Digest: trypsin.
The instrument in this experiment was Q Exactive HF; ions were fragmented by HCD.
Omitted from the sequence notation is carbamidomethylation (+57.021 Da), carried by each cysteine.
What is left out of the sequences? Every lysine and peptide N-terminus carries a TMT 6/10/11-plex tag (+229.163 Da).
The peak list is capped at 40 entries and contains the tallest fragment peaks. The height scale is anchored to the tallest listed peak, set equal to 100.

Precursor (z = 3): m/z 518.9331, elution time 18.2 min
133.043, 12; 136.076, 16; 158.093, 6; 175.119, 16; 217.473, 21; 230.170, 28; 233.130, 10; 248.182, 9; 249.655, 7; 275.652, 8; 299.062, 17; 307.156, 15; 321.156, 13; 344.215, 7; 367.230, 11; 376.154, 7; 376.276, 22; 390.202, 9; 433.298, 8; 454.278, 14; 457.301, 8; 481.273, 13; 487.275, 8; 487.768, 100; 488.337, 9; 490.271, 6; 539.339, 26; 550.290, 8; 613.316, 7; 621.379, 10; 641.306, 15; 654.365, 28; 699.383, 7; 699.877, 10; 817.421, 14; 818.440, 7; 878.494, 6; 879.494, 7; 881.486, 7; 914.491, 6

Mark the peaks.
y1 +K = 376.276, y2 +Y = 539.339, y3 +D = 654.365, y4 +Y = 817.421, y5 +P = 914.491, b1 +H = 367.230, b2 +N = 481.273, b3 +C = 641.306, b3++ = 321.156, a3 = 613.316, imm(C(cam)) = 133.043, imm(Y) = 136.076, whole tag = 230.170

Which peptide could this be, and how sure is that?
1) HNCPYDYK (99%)